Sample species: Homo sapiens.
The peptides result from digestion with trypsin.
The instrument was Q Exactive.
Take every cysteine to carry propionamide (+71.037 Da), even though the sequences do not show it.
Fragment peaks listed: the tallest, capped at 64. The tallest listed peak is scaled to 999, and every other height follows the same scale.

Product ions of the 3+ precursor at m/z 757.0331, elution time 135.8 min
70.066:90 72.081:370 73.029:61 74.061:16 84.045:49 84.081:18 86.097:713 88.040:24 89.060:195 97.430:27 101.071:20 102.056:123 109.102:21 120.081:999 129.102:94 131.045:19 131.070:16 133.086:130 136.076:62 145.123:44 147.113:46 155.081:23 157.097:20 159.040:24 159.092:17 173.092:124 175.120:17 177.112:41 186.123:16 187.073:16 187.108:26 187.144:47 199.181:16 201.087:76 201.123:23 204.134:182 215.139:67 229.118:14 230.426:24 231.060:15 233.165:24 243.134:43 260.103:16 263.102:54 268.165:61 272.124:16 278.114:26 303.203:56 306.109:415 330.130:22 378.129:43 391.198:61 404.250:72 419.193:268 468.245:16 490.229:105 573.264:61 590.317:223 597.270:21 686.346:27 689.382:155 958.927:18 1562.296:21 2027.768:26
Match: [+43.0058]-DFIATLEAEAFDDVVGETVGK
P(correct): 90%
Modifications: carbamylation on the N-terminus | Elemental formula: C100H153N23O37 | Monoisotopic mass: 2268.0798 Da | Explained intensity: 83% | Backbone bonds with an ion: 10 of 20 | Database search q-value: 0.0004 | Organism: Homo sapiens | Residues the ladder does not order: T5-V14, G16-E17
Annotation: 72.081 imm V | 74.061 y(1)++ | 84.045 imm E-H2O | 84.081 imm K-NH3 | 86.097 imm L/I | 88.040 imm D | 102.056 imm E | 120.081 imm F | 129.102 y(1)-H2O | 131.045 a(1) | 147.113 y(1) | 155.081 int(AT-H2O) | 157.097 int(VG) | 159.040 b(1) | 173.092 int(AT) | 186.123 y(2)-H2O | 187.073 int(GE) | 187.108 y(2)-NH3 | 187.144 int(TL-CO) | 201.087 int(EA) | 201.123 int(TV) | 204.134 y(2) | 215.139 int(TL) | 231.060 int(DD) | 243.134 int(LE) | 263.102 int(FD) | 272.124 int(AEA) | 278.114 a(2) | 303.203 y(3) | 306.109 b(2) | 330.130 int(EAE) | 378.129 int(FDD) | 391.198 a(3) | 404.250 y(4) | 419.193 b(3) | 490.229 b(4) | 573.264 b(5)-H2O | 590.317 y(6) | 686.346 b(6)-H2O | 689.382 y(7)